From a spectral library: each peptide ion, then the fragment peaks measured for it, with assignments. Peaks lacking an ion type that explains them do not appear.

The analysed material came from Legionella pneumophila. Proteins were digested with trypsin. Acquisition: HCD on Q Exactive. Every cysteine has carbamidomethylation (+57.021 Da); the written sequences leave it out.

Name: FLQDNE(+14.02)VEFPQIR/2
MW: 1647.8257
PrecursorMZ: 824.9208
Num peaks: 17
101.071 45 imm(Q)
120.081 82 imm(F)
175.119 32 y1
233.165 64 a2
242.150 17 LQ internal
244.093 25 QD internal
261.160 30 b2
288.203 13 y2
513.314 100 y4
601.262 13 b5-NH3
660.383 75 y5
789.426 99 y6
888.494 78 y7
1031.552 29 y8
1145.595 32 y9
1260.623 44 y10
1388.681 19 y11
Posterior probability: 0.90

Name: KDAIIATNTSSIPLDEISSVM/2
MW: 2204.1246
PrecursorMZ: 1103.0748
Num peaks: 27
150.058 9 y1
183.149 9 IP-CO internal
187.108 9 SV internal
201.124 7 SI internal
211.144 11 IP internal
244.129 16 b2
245.077 9 DE internal
249.127 13 y2
256.129 18 SSV-H2O internal
274.140 7 SSV internal
326.171 41 PLD internal
358.161 11 LDE internal
428.251 20 b4
455.214 98 PLDE internal
513.340 7 a5
541.335 36 b5
568.298 47 PLDEI internal
612.372 21 b6
655.330 29 PLDEIS internal
713.420 9 b7
827.464 7 b8
928.509 11 b9
990.483 26 y9
1015.543 8 b10
1084.562 11 b11-H2O
1197.648 40 b12-H2O
1215.659 100 b12
Posterior probability: 0.99

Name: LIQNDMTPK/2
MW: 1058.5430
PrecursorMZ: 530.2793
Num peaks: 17
101.071 18 imm(Q)
129.102 26 y1-H2O
130.086 8 y1-NH3
147.113 16 y1
199.181 100 a2
227.175 20 b2
242.150 6 IQ internal
244.166 37 y2
345.213 11 y3
408.189 9 y7-H2O++
476.254 7 y4
591.282 6 y5
705.324 26 y6
815.373 15 y7-H2O
816.355 25 y7-NH3
833.383 53 y7
946.466 9 y8
Posterior probability: 0.99

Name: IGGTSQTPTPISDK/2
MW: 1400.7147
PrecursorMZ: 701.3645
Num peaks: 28
129.102 17 y1-H2O
130.086 7 y1-NH3
147.113 15 y1
159.077 8 GT internal
171.113 20 b2
216.098 14 SQ internal
228.134 13 b3
262.140 12 y2
301.187 6 a4
311.171 15 b4-H2O
329.182 10 b4
349.172 41 y3
398.204 9 b5-H2O
413.203 7 PISD internal
541.298 6 y5-H2O
559.309 71 y5
627.310 13 b7-H2O
645.320 6 b7
660.357 8 y6
692.360 6 precursor-H2O++
739.400 11 y7-H2O
757.410 100 y7
858.458 59 y8
969.490 14 y9-NH3
986.517 10 y9
1073.548 30 y10
1231.616 6 y12
1288.639 13 y13
Posterior probability: 0.99

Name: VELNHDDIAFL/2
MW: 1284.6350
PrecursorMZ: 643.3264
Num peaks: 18
110.072 3 imm(H)
120.081 100 imm(F)
132.102 13 y1
191.118 6 AF-CO internal
201.123 5 a2
219.113 5 AF internal
228.134 5 LN internal
229.118 5 b2
279.170 26 y2
357.177 3 ELN internal
593.305 3 b5
708.332 5 b6
823.359 17 b7
936.443 15 b8
979.484 3 a9
990.454 3 b9-NH3
1007.480 31 b9
1154.548 3 b10
Posterior probability: 0.99